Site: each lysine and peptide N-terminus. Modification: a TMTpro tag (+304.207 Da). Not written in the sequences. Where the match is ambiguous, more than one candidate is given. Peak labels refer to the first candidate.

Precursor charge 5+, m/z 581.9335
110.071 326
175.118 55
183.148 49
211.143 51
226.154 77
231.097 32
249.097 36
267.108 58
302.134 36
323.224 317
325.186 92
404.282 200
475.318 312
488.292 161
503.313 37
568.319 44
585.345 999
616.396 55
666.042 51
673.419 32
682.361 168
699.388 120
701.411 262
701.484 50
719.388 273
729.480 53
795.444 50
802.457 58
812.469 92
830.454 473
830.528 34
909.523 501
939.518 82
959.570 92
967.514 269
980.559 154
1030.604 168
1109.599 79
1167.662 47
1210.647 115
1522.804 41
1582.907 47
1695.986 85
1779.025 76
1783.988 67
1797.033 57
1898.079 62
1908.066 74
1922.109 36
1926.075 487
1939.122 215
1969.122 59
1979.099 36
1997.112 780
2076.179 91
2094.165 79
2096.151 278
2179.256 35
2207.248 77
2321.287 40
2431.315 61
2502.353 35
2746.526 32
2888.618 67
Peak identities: 175.118 = y1 +R, 1939.122 = y15, 2076.179 = y16 +H, 2431.315 = y19 +PEE, 2502.353 = y20 +A, 404.282 = b1 +V, 475.318 = b2 +A, 701.411 = b4 +PE, 830.454 = b5 +E, 967.514 = b6 +H, 1922.109 = y15-17, 673.419 = a4, 802.457 = a5, 939.518 = a6, 302.134 = int(TEA), 325.186 = int(PLN), 110.071 = Imm-H
Best candidate: VAPEEHPTLLTEAPLNPKANR [high, 90%]
Chemical formula: C117[13C]14H215N31[15N]4O38 | Calculated mass: 2904.6318 Da | Precursor mass error: -0.2 ppm | Share of listed intensity explained: 29% | Cleavages seen: 6 of 20 | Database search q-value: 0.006 | Order not fixed by the main ion series: P3-E4, P7-N20

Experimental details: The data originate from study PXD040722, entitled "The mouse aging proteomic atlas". organism=Mus musculus. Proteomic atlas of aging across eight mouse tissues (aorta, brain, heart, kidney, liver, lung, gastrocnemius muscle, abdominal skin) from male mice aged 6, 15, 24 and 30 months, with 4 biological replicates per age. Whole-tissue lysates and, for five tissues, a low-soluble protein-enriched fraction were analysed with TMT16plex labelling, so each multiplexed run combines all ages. The enzyme used for digestion was trypsin. Instrument for these spectra: Orbitrap Fusion Lumos.